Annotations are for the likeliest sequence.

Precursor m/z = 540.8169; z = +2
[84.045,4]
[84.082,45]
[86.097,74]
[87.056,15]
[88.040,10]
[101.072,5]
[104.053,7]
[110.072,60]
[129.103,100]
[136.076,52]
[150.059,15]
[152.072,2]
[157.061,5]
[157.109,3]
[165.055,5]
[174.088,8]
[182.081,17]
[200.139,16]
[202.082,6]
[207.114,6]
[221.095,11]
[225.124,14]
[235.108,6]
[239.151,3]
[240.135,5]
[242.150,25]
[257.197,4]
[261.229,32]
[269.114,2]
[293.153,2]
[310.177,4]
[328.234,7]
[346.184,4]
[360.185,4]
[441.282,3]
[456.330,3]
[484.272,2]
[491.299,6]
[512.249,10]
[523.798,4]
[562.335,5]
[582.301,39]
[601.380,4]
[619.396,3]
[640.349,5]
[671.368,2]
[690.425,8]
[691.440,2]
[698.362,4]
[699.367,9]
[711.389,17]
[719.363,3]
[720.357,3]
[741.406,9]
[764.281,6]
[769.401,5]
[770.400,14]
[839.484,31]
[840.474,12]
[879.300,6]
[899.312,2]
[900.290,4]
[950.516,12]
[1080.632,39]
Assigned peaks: 150.059 y1, 221.095 y2, 512.249 y4, 640.349 y5, 711.389 y6, 839.484 y7, 484.272 y8++, 242.150 b2, 441.282 b4, 950.516 y8-NH3, 225.124 b2-NH3, 328.234 internal KAK, 456.330 internal KAKK, 491.299 internal AKKY, 84.045 Q-NH3 immonium, 84.082 K-NH3 immonium, 86.097 L/I immonium, 101.072 Q immonium, 104.053 M immonium, 136.076 Y immonium
First choice: LQKAKKYAM
How sure: 99%
Elemental formula: C49H85N13O12S
Monoisotopic mass: 1079.6161 Da
Error: +2.9 ppm
Bonds covered: 7 of 8
Protein match: Poly(U)-binding-splicing factor PUF60 (PUF60, Q9UHX1)
Location: 67-75
Order not fixed by the main ion series: K6-Y7

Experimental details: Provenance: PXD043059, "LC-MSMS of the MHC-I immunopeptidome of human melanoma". Organism(s): Homo sapiens. The sample: extract: MHC class I immunoprecipitated peptides. The workflow contained no protease digestion step. The instrument in this experiment was orbitrap.